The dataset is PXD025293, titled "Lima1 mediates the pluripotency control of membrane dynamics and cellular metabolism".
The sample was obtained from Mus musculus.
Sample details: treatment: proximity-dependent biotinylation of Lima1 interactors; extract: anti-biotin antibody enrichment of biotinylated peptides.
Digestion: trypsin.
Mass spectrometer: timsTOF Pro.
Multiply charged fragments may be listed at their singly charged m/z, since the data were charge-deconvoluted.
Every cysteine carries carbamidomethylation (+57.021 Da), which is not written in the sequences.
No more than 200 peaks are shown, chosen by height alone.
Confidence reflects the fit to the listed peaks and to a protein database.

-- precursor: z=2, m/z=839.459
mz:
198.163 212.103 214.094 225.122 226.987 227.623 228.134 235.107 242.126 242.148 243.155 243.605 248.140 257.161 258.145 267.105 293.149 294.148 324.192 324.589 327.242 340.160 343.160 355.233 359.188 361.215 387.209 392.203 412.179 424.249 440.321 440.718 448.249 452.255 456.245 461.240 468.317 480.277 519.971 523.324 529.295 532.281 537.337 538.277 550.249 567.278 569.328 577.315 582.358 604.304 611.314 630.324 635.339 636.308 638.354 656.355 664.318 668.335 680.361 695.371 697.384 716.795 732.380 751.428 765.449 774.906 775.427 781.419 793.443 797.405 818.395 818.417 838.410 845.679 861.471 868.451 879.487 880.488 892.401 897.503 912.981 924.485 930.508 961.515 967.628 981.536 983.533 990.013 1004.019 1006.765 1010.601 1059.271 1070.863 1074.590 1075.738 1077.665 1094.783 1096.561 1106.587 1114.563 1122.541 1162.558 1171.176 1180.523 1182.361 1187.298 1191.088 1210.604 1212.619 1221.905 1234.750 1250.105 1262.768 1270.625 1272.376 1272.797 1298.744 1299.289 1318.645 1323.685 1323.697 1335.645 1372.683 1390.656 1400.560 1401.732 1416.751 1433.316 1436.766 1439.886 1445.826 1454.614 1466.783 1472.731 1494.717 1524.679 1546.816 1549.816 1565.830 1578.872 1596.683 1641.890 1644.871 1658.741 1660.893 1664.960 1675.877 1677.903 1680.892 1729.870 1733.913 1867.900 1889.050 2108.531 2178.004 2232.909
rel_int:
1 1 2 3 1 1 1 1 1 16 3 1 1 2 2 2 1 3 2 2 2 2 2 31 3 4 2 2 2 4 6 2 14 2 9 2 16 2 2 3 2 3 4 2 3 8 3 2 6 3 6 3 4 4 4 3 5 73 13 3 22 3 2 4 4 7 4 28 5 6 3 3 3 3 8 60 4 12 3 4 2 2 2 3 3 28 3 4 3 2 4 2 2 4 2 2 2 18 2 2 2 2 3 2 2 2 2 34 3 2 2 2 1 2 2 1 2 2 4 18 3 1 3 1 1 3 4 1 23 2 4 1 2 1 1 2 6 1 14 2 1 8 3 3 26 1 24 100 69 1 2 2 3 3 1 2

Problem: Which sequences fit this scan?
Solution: LQLLNDLSIGYSSVR (confident, 99%)

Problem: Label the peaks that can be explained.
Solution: 225.12 b2-NH3, 228.13 LN internal, 242.15 b2, 257.16 y2-NH3, 258.15 SIG internal, 327.24 a3, 343.16 LND internal, 355.23 b3, 361.22 y3, 440.32 a4, 448.25 y4, 456.25 LLND internal, 468.32 b4, 582.36 b5, 611.31 y5, 668.34 y6, 680.36 b6-NH3, 697.38 b6, 781.42 y7, 793.44 b7-NH3, 868.45 y8, 879.49 b8-H2O, 897.50 b8, 981.54 y9, 1096.56 y10, 1210.60 y11, 1323.69 y12, 1436.77 y13, 1546.82 y14-H2O, 1677.90 precursor

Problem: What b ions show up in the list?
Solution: b2, b3, b4, b5, b6 and b8.

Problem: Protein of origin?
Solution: Exportin-7 (Xpo7, Q9EPK7), residues 614 to 628.

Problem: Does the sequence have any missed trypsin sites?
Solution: Missed cleavages: none.

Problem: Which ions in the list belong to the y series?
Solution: y3, y4, y5, y6, y7, y8, y9, y10, y11, y12 and y13.